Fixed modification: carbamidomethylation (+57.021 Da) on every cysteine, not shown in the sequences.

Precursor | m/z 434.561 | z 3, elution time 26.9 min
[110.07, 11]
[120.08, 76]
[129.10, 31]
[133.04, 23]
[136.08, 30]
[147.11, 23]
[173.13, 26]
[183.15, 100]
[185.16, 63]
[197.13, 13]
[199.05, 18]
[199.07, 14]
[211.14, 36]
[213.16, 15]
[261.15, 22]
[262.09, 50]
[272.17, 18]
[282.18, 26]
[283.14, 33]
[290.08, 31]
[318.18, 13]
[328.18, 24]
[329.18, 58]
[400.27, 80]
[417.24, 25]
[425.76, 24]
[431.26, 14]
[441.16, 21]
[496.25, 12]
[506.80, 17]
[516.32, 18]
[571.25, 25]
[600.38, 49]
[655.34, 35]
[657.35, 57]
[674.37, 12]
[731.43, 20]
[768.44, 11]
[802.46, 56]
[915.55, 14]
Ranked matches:
1. CEPIAMTVPRK: 99%
Theoretical neutral mass: 1300.6632 Da
Explained intensity: 36%
Cleavages seen: 7 of 10
Observed mass: 1300.661 Da
Interpreted peaks:
y3 400.27
y7 802.46
a2 262.09
y5 600.38
b2 290.08
y1-H2O 129.10
internal PIA 282.18
b5 571.25
y1 147.11
a1 133.04
y6 731.43
y9 2+ 506.80
y8 915.55

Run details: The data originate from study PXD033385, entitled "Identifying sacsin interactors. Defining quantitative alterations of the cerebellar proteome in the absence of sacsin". Organisms in this study: Homo sapiens and Mus musculus. Recorded for this sample: strain: C57BL/6; material: cerebellum; genotype: wild type; extract: whole tissue lysate (8 M urea); method: Orbitrap Exploris 480. For digestion, trypsin was used. The technique used to fragment the peptides was HCD.